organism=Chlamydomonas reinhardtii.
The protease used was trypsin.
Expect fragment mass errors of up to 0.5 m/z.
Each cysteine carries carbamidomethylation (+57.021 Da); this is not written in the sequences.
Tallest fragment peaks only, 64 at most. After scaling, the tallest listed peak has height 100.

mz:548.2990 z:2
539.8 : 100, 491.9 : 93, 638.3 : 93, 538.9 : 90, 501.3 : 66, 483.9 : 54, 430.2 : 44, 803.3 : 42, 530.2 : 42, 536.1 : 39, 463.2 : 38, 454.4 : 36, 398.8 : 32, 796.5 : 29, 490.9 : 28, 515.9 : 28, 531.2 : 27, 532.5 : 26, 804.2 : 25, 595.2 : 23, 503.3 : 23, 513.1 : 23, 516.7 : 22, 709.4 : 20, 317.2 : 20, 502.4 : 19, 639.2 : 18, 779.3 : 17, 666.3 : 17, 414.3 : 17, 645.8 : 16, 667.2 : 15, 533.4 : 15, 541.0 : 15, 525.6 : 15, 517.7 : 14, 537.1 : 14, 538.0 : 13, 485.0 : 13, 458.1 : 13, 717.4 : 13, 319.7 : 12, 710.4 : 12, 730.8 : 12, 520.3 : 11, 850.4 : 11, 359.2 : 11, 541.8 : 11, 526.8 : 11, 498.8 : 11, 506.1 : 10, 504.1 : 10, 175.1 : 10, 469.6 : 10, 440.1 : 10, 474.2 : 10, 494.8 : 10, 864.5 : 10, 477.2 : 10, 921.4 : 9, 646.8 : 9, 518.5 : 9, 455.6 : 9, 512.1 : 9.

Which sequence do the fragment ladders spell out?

The precursor at m/z 548.2990, charge 2+, has a neutral mass of 1094.583 Da.

Take water plus a proton (19.018) as the start and read the y series from the C-terminus:
y1 175.1: +156.1 = R
y3 317.2: +142.1 = tentatively A + A
y4 430.2: +113.0 = L/I
y5 501.3: +71.1 = A
y6 638.3: +137.0 = H
y7 709.4: +71.1 = A
y8 796.5: +87.1 = S
Intact peptide (MH+) less the final y ion: 299.1 = perhaps L/I + W (order unknown)

Beginning at a proton (1.007), read the b ions from the N-terminus:
b(n) 595.2: +594.2 = a gap (residues unknown)
b(n) 666.3: +71.1 = A
b(n) 779.3: +113.0 = L/I
b(n) 850.4: +71.1 = A
b(n) 921.4: +71.0 = A
From: last b ion; to: whole peptide (MH+ - H2O); difference: 156.2 = R

What the steps support is (299.1 Da)SAHALAAR; they leave the rest open. Any L could be I.

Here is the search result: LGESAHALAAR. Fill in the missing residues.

LGE accounts for the 299.1 gap (calc. 299.148).
Peptide mass: 1094.583 Da (calculated).

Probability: 0.99
Assigned peaks:
175.1,y1
317.2,y3
319.7,y6^2
359.2,a4
398.8,y8^2
430.2,y4
440.1,b5-18
463.2,y9^2
491.9,y10^2
501.3,y5
502.4,y5 iso1
538.9,precursor-18^2
595.2,b6
638.3,y6
639.2,y6 iso1
666.3,b7
709.4,y7
710.4,y7 iso1
779.3,b8
796.5,y8
850.4,b9
921.4,b10